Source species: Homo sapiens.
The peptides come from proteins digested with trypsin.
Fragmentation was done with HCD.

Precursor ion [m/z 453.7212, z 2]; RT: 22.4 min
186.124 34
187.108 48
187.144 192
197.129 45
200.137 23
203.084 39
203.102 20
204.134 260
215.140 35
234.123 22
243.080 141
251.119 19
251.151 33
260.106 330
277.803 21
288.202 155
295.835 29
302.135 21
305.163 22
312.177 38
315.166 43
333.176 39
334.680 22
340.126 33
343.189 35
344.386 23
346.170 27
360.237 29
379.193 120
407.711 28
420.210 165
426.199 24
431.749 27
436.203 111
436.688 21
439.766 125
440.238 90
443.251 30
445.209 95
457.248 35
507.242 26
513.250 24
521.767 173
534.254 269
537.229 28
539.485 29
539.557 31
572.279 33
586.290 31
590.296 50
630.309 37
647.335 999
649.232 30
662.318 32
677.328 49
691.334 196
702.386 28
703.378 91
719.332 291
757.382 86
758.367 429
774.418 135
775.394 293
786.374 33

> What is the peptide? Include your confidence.
MQLNSEGK
Match probability: 0.99

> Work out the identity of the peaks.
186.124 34 y2-H2O
187.108 48 y2-NH3
187.144 192 none
197.129 45 none
200.137 23 none
203.084 39 none
203.102 20 none
204.134 260 y2
215.140 35 none
234.123 22 none
243.080 141 b2-NH3
251.119 19 none
251.151 33 none
260.106 330 b2
277.803 21 none
288.202 155 none
295.835 29 none
302.135 21 none
305.163 22 none
312.177 38 none
315.166 43 y3-H2O
333.176 39 y3
334.680 22 none
340.126 33 none
343.189 35 none
344.386 23 none
346.170 27 none
360.237 29 none
379.193 120 y7-H2O++
407.711 28 none
420.210 165 y4
426.199 24 none
431.749 27 none
436.203 111 none
436.688 21 none
439.766 125 none
440.238 90 none
443.251 30 none
445.209 95 precursor-NH3++
457.248 35 none
507.242 26 none
513.250 24 none
521.767 173 none
534.254 269 y5
537.229 28 none
539.485 29 none
539.557 31 none
572.279 33 none
586.290 31 none
590.296 50 none
630.309 37 y6-NH3
647.335 999 y6
649.232 30 none
662.318 32 none
677.328 49 none
691.334 196 none
702.386 28 none
703.378 91 none
719.332 291 none
757.382 86 y7-H2O
758.367 429 y7-NH3
774.418 135 none
775.394 293 y7
786.374 33 none

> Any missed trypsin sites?
No, none.

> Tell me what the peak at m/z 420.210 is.
The m/z 420.210 peak is y4, meaning the last 4 residues (SEGK), charge 1+.

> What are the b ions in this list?
b2.